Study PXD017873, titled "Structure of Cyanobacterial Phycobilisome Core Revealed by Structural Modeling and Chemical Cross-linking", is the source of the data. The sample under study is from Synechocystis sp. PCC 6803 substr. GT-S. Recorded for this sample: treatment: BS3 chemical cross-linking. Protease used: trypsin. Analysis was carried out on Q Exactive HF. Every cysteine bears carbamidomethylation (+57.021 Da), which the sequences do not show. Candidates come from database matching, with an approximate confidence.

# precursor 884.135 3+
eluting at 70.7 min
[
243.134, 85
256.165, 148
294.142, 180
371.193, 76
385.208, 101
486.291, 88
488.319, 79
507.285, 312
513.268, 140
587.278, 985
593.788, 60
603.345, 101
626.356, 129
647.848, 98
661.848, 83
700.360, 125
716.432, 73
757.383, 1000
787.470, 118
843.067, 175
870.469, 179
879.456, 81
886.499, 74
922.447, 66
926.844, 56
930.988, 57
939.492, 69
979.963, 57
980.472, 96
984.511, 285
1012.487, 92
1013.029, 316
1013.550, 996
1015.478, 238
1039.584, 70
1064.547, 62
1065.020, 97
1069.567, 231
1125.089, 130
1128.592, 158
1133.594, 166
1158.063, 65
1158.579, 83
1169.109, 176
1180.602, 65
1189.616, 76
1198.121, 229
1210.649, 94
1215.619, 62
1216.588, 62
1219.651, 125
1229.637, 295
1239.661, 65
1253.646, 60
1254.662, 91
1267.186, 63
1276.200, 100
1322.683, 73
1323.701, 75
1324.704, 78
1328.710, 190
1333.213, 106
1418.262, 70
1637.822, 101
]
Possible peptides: {"AAIEQIFQQHGVVTDPEAIDTLVR": "very strong"}
PTMs: none
Elemental formula: C117H188N32O38
Share of listed intensity explained: 36%
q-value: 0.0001
Source protein: Sulfite reductase [ferredoxin] (sir, P72854)
Neutral mass: 2649.383 Da
Order taken from the database: Q8-V12, P16-E17, T21-R24
Peak labels: y18^2 1013.03; y9^2 507.29; y11 1229.64; y19^2 1069.57; y21^2 1198.12; y12 1328.71; y20^2 1133.59; y10 1128.59; b3 256.17; b5 513.27; y20-NH3^2 1125.09; b6 626.36; y7 787.47; b4 385.21; b15 1637.82; y5 603.35; y22^2 1254.66; internal IE 243.13; b12^2 661.85; y4 488.32; y21-NH3^2 1189.62; internal IEQ 371.19; y6 716.43; b12 1322.68; y17^2 939.49; b22-NH3^2 1180.60; y17-NH3^2 930.99